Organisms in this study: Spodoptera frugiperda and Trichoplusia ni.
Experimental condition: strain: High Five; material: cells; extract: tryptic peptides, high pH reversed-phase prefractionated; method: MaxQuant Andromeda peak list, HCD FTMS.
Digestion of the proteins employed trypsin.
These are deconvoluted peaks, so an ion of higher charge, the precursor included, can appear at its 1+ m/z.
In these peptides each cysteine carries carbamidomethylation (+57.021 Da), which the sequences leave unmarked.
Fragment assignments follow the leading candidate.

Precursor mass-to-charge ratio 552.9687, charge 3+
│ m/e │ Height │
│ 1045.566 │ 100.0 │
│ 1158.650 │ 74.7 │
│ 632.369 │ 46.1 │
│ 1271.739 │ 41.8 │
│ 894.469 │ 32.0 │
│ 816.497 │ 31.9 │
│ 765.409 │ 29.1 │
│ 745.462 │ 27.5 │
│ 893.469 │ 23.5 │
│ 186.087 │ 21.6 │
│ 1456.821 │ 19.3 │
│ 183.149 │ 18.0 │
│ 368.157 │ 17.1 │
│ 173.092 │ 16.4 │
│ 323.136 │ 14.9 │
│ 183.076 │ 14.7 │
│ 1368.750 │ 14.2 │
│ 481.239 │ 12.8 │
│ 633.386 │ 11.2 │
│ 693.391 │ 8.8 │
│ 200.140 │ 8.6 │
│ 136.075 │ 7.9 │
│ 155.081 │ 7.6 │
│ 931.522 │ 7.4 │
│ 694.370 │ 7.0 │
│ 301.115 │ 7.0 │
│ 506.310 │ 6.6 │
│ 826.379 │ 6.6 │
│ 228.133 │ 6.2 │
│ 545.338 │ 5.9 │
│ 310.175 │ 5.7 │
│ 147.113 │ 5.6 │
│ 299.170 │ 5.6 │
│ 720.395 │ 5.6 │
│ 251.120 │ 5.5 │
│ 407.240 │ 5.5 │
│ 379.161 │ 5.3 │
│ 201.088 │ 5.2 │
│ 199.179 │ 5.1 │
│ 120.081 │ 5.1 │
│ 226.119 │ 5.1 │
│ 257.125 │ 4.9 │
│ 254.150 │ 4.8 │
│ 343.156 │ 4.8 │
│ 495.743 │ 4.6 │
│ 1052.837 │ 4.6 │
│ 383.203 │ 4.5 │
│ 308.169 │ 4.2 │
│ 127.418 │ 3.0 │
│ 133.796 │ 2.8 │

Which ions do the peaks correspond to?
1045.57 = y9 | 1158.65 = y10 | 632.37 = y5 | 1271.74 = y11 | 816.50 = y7 | 745.46 = y6 | 186.09 = int. AN | 1456.82 = y13 | 368.16 = b4-H2O | 173.09 = a2 | 183.08 = b2-H2O | 1368.75 = y12-NH3 | 481.24 = b5-H2O | 693.39 = y12++ | 200.14 = int. NL-CO | 931.52 = y8 | 301.12 = int. NDA | 228.13 = int. NL | 545.34 = y4 | 147.11 = y1 | 299.17 = int. ANL | 720.40 = y13-NH3++ | 201.09 = b2 | 257.13 = int. AAN

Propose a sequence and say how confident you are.
EAANLLNDALSIREK
Assignment confidence: secure
Other possibilities: none close

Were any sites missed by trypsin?
After R13; 1 in total.